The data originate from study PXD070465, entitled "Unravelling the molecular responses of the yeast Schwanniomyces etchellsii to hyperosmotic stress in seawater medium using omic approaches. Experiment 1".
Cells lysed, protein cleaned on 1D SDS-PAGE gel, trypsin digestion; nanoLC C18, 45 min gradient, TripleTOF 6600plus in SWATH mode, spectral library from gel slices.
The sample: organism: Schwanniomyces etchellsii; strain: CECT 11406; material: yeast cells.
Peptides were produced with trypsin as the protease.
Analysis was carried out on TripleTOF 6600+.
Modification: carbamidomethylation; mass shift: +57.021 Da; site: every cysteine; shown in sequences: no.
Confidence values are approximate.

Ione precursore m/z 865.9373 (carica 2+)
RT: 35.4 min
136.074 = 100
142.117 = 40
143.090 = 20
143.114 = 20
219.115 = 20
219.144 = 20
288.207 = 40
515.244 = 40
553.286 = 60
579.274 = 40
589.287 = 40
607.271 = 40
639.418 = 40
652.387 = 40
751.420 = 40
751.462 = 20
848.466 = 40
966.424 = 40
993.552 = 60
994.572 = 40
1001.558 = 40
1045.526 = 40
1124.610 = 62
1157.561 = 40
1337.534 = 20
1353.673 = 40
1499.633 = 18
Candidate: ITYNDMLEVVAATYK
Confidence: probable, 90%
Modifications: none; Formula: C78H123N17O25S; Precursor mass error: +0.2 ppm; Intensity explained: 36%; Backbone bonds with an ion: 4 of 14; Measured neutral mass: 1729.860 Da; Order not shown by the fragments: I1-Y3, N4-D5, L7-E8, V9-K15
Ions assigned:
- immonium Y, 136.074
- y10, 1124.610
- y9, 993.552
- y7, 751.420
- a5, 579.274
- b5, 607.271
- y12, 1353.673